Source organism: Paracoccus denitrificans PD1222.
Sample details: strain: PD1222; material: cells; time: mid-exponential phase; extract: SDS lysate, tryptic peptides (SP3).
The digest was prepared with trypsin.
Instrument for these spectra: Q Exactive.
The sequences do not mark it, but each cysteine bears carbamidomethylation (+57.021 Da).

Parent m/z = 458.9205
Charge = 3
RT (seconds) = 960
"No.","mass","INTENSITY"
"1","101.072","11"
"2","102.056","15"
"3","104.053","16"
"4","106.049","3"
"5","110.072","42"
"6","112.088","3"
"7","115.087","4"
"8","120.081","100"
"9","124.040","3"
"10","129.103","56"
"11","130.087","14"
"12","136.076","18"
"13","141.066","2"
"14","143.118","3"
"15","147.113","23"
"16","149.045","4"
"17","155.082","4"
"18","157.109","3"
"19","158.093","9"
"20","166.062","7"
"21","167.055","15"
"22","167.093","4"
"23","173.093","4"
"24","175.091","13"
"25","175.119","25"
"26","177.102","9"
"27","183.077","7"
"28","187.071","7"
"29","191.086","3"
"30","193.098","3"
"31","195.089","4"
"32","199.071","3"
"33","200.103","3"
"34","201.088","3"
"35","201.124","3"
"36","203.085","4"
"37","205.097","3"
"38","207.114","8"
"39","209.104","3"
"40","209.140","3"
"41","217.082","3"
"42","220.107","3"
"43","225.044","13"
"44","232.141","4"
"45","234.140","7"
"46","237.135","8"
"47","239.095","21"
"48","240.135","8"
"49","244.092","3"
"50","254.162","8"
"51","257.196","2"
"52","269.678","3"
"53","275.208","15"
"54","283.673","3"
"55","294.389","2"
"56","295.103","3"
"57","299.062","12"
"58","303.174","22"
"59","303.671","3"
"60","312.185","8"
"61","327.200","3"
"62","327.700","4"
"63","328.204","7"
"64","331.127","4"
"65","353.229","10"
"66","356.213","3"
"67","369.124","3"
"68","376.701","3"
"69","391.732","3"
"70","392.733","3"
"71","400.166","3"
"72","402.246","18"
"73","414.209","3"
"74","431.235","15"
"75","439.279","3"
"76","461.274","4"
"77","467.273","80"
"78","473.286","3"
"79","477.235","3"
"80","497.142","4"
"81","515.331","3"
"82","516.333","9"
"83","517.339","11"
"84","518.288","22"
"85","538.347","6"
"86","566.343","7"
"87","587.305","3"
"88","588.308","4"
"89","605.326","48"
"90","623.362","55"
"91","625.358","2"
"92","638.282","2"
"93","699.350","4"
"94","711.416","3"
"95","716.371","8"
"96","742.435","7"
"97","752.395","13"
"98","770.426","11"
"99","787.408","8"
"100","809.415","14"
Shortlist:
1. RPVNVGFSGGEKK - 0.99
Modifications: none; Formula: C60H99N19O18; Precursor mass error: -1.4 ppm; From protein: FeS assembly ATPase SufC (Pden_3966, A1B938); Measured neutral mass: 1373.740 Da
Fragment matches: {"y1": 147.113, "y2": 275.208, "y4": 461.274, "y5": 518.288, "y6": 605.326, "y7": 752.395, "y7(2+)": 376.701, "y8": 809.415, "b2": 254.162, "b3": 353.229, "b4": 467.273, "b4(2+)": 234.140, "b5": 566.343, "b5(2+)": 283.673, "b6": 623.362, "b6(2+)": 312.185, "b7": 770.426, "y1-H2O": 129.103, "y1-NH3": 130.087, "y2-H2O": 257.196, "b2-NH3": 237.135, "b6-NH3(2+)": 303.671, "a4": 439.279, "a5": 538.347, "a7": 742.435, "int(GF-CO)": 177.102, "int(GE)": 187.071, "int(GF)": 205.097, "int(GGE)": 244.092, "int(SGGE)": 331.127, "imm. E": 102.056, "imm. R-NH3": 112.088, "imm. F": 120.081}